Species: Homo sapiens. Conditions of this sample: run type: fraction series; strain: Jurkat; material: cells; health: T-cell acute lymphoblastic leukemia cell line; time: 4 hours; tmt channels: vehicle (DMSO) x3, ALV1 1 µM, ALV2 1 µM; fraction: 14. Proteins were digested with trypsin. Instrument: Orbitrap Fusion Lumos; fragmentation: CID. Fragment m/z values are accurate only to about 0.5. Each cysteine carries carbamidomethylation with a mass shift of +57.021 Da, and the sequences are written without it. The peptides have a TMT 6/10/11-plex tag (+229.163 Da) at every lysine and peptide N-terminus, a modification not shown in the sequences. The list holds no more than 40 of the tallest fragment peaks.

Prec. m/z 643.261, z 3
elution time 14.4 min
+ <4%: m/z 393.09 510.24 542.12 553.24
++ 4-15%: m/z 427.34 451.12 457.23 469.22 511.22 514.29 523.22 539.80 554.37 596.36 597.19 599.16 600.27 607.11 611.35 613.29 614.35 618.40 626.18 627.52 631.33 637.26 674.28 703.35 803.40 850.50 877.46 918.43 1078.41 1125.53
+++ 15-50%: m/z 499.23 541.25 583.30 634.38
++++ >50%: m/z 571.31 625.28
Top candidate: ACGQGFCDECSHDR
Probability correct: 0.99
Also possible: none close
Elemental formula: C72[13C]4H115N24[15N]O28S3
Explained intensity: 20%
Backbone bonds with an ion: 8 of 13
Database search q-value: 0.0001
Taxon: Homo sapiens
Residues whose order the peaks leave open: A1-G5, H12-D13
Identified fragments: {"y3": 427.34, "y4": 514.29, "y8++": 539.80, "b8-H2O++": 554.37, "y9++": 613.29, "a4": 618.40, "y5": 674.28, "b5": 703.35, "y6": 803.40, "b6": 850.50, "b13++": 877.46, "y7": 918.43, "y8": 1078.41, "b8": 1125.53}